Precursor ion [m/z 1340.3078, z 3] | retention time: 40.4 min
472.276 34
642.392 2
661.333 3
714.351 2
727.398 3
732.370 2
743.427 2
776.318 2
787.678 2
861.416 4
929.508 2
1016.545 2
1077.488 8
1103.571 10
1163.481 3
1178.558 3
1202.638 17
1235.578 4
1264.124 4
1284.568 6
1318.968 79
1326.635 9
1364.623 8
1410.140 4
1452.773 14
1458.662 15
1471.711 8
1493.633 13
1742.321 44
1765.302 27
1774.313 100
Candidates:
1. GKEMSKAESETGEEGPM(ox)VTESDIQHIVSSWTGIPVEK | 0.90
Modifications: oxidation on M17 | Formula: C170H272N44O64S2 | Calculated mass: 4017.8823 Da | Backbone bonds with an ion: 15 of 36 | Organism: Arabidopsis thaliana | Neutral mass: 4017.902 Da | Residues whose order the peaks leave open: G1-E3, M4-K6, S9-E10, T11-E14, G15-D22, I23-Q24, H25-I26, G32-I33, P34-K37
Matched peaks:
472.276	y4
642.392	y6
661.333	b6
714.351	b7-H2O
732.370	b7
743.427	y7
861.416	b8
929.508	y8
1016.545	y9
1077.488	b10
1103.571	y10
1163.481	b22++
1202.638	y11
1235.578	y34+++
1318.968	prec-CH4SO+++
1452.773	y13
1458.662	b27++
1471.711	y27++
1493.633	b14
1765.302	b33-H2O++
1774.313	b33++

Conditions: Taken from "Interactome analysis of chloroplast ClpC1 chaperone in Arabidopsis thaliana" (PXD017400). The biological source of the sample is Arabidopsis thaliana. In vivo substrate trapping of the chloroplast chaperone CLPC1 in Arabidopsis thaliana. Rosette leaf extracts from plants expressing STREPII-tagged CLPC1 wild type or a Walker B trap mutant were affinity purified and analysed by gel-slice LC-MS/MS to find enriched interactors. Experimental condition: material: rosette leaf, StrepTactin affinity eluate. Protease for the digest: trypsin. Measurements were performed with Q Exactive as the instrument.